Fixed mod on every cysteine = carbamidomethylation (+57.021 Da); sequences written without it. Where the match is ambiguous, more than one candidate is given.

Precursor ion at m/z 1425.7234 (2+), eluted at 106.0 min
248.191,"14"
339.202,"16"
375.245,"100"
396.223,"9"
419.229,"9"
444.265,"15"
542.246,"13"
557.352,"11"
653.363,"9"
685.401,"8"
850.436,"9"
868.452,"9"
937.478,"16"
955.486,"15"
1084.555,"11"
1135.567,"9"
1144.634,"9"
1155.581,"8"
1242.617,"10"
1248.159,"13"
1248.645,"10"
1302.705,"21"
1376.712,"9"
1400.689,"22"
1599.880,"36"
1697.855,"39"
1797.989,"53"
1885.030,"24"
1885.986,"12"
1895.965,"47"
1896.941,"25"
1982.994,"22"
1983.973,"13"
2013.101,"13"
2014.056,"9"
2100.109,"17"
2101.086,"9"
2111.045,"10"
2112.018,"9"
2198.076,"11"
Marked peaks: 375.245 y3 +PPR[+6.0201], 542.246 y4 +S[+79.9663], 1084.555 y9, 1155.581 y10 +A, 1242.617 y11 +S, 1400.689 y13 +SA, 1697.855 y16 +PSI, 1895.965 y18 +PT, 1982.994 y19 +S, 2111.045 y21 +GA, 2198.076 y22 +S, 653.363 b7, 868.452 b10 +SGA, 955.486 b11 +S, 444.265 y4-H3PO4, 557.352 y5-H3PO4, 685.401 y6-H3PO4, 1144.634 y11-H3PO4, 1302.705 y13-H3PO4, 1599.880 y16-H3PO4, 1797.989 y18-H3PO4, 1885.030 y19-H3PO4, 2100.109 y22-H3PO4, 1248.159 y26-H3PO4(2+), 850.436 b10-H2O, 937.478 b11-H2O, 1135.567 b13-H2O, 339.202 internal PLQ, 396.223 internal GPLQ
Assignment: ASVGPLQSGASPTPSISASASTLQLS[+79.9663]PPR[+6.0201]
ID confidence: 0.99
Modifications: phosphorylation on S26 and a heavy SILAC label on R29; Chemical formula: C112[13C]6H199N34O45P; Calculated monoisotopic mass: 2849.4267 Da; Precursor error: +1.9 ppm; Share of listed intensity explained: 82%; Backbone bonds with an ion: 11 of 28; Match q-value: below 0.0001; Source protein: Zinc finger protein 280D (ZNF280D, Q6N043); Protein positions: 520-548; Organism: Homo sapiens; Measured neutral mass: 2849.432 Da

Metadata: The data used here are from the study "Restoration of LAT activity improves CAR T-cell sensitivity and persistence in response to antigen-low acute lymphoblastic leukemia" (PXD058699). Sample from Homo sapiens. Recorded for this sample: strain: Jurkat (CD22BBz CAR clone) co-incubated with NALM6; material: cells; time: 15 min co-incubation; extract: phosphopeptides (TiO2 and Fe-NTA enrichment); fraction: high pH fraction 5. The protein sample was treated with trypsin for digestion. Run on Q Exactive HF-X, fragmented with HCD.